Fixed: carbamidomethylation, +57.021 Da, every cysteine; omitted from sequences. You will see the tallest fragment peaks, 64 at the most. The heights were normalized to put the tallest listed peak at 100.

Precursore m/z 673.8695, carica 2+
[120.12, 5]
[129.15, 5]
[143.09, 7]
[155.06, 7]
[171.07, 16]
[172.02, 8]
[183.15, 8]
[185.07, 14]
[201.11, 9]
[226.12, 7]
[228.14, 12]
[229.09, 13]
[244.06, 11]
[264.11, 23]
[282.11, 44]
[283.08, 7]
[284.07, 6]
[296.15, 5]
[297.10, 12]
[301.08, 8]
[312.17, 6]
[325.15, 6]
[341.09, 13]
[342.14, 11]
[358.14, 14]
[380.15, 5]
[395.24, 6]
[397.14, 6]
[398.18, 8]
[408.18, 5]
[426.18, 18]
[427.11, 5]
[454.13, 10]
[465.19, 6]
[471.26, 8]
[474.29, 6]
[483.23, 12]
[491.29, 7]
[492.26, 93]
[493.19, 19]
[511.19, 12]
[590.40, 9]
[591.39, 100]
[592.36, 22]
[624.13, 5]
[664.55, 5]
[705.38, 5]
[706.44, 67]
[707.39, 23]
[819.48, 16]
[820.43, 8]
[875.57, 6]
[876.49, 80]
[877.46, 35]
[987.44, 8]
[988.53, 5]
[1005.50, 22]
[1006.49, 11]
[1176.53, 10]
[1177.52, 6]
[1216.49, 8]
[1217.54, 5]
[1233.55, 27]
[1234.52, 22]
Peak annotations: {"y1 +R(+10)": 185.07, "y2 +P": 282.11, "y3 +I": 395.24, "y4 +P": 492.26, "y5 +V": 591.39, "y6 +D": 706.44, "y7 +I": 819.48, "y8 +G": 876.49, "y9 +E": 1005.50, "y11 +GN": 1176.53, "y12 +G": 1233.55, "b2 +IG": 171.07, "b3 +G": 228.14, "b4 +N": 342.14, "b5 +E": 471.26, "y2-H2O": 264.11, "y4-H2O": 474.29, "y9-H2O": 987.44, "y12-NH3": 1216.49, "b4-NH3": 325.15, "b5-NH3": 454.13, "b6-NH3": 511.19, "a2": 143.09, "y4+i": 493.19, "y5+i": 592.36, "y6+i": 707.39, "y7+i": 820.43, "y8+i": 877.46, "y9+i": 1006.49, "y11+i": 1177.52, "y12-NH3+i": 1217.54, "y12+i": 1234.52}
Peptide: IGGNEGIDVPIPR(+10) (99%)
Modified residues: a heavy SILAC label on R13 | Formula: C52[13C]6H97N13[15N]4O19 | Monoisotopic mass: 1345.7229 Da | Error: +1.1 ppm | Matched intensity: 75% | Protein match: Far upstream element-binding protein 1 (FUBP1, Q96AE4) | Position in protein: 272-284 | Measured neutral mass: 1345.724 Da | Order not shown by the fragments: none

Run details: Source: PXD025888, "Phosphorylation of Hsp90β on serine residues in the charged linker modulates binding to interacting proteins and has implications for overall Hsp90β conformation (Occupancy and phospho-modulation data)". The specimen is from Homo sapiens. Source instrument: Orbitrap Fusion. Fragments were measured at unit resolution, so match them within 0.5 m/z.